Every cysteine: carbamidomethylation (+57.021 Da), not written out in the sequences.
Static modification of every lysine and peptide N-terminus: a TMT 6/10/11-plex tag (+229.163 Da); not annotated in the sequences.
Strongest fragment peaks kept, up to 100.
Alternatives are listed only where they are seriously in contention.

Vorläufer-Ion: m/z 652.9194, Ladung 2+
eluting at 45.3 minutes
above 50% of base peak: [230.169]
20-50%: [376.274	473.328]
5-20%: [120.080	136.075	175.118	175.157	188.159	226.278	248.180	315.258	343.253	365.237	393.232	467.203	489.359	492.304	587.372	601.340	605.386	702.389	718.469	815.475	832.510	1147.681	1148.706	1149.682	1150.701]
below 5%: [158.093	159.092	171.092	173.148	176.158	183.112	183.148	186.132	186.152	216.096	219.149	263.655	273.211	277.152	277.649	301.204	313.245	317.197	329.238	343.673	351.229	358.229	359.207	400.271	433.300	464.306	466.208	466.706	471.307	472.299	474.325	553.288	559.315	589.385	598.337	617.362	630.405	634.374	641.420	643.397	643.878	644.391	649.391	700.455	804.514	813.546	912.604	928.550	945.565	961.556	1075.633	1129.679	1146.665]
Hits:
  YVLLNPK (0.99)
Modifications: only the fixed ones | Formula: C57[13C]8H107N11[15N]2O14 | Calculated mass: 1303.8270 Da | Precursor error: -2.1 ppm | Explained intensity: 50% | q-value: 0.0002 | Taxon: Homo sapiens | Observed mass: 1303.824 Da | Residues the ladder does not order: none
Peak labels: 376.274 [y1] | 473.328 [y2] | 587.372 [y3] | 700.455 [y4] | 813.546 [y5] | 912.604 [y6] | 393.232 [b1] | 492.304 [b2] | 605.386 [b3] | 718.469 [b4] | 832.510 [b5] | 815.475 [b5-NH3] | 365.237 [a1] | 464.306 [a2] | 804.514 [a5] | 136.075 [immonium Y] | 230.169 [whole tag]

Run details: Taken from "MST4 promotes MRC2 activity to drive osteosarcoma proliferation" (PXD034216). This sample is of Homo sapiens origin. The sample: strain: SaOS-2; material: osteosarcoma cells; tmt mix: MST4 overexpression and empty vector control, three replicates each. The proteins underwent trypsin digestion. Mass spectrometer: Orbitrap Fusion. Fragmentation method: HCD.